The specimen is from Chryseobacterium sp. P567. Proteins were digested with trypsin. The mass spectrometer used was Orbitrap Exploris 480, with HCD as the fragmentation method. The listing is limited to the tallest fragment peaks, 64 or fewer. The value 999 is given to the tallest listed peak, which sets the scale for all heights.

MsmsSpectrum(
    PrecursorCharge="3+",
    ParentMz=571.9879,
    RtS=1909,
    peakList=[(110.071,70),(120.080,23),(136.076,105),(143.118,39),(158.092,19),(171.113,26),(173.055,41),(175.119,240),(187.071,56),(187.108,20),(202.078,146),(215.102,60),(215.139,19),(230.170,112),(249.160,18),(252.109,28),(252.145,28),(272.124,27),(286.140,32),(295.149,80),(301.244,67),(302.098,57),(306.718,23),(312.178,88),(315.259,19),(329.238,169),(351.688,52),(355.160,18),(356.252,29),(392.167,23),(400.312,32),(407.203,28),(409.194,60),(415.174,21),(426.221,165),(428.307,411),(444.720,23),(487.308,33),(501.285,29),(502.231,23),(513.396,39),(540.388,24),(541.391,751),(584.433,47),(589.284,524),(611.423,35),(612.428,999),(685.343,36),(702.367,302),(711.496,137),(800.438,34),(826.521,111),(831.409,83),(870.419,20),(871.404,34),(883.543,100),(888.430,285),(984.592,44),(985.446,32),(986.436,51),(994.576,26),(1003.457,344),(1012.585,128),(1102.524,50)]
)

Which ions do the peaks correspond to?
| m/z | ion |
|---|---|
| 175.119 | y1 |
| 312.178 | y2 |
| 426.221 | y3 |
| 589.284 | y4 |
| 295.149 | y4++ |
| 702.367 | y5 |
| 351.688 | y5++ |
| 831.409 | y6 |
| 888.430 | y7 |
| 444.720 | y7++ |
| 1003.457 | y8 |
| 502.231 | y8++ |
| 1102.524 | y9 |
| 329.238 | b1 |
| 428.307 | b2 |
| 541.391 | b3 |
| 612.428 | b4 |
| 711.496 | b5 |
| 826.521 | b6 |
| 883.543 | b7 |
| 1012.585 | b8 |
| 158.092 | y1-NH3 |
| 409.194 | y3-NH3 |
| 685.343 | y5-NH3 |
| 407.203 | y6-H2O++ |
| 870.419 | y7-H2O |
| 871.404 | y7-NH3 |
| 985.446 | y8-H2O |
| 986.436 | y8-NH3 |
| 994.576 | b8-H2O |
| 301.244 | a1 |
| 400.312 | a2 |
| 513.396 | a3 |
| 584.433 | a4 |
| 984.592 | a8 |
| 143.118 | int AV-CO |
| 171.113 | int AV |
| 173.055 | int N[Deamidated]G |
| 187.071 | int GE |
| 187.108 | int VN[Deamidated]-CO |
| 215.102 | int VN[Deamidated] |
| 252.109 | int NH |
| 272.124 | int VN[Deamidated]G |
| 286.140 | int AVN[Deamidated] |
| 302.098 | int N[Deamidated]GE |
| 415.174 | int YNH |
| 110.071 | imm H |
| 136.076 | imm Y |
| 230.170 | intact tag |

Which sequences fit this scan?
  [TMT6plex]-VVLAVN[Deamidated]GEIYNHR	near certain, 99%

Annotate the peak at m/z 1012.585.
That peak, m/z 1012.585, is b8: the first 8 residues (VVLAVNGE), charge 1+.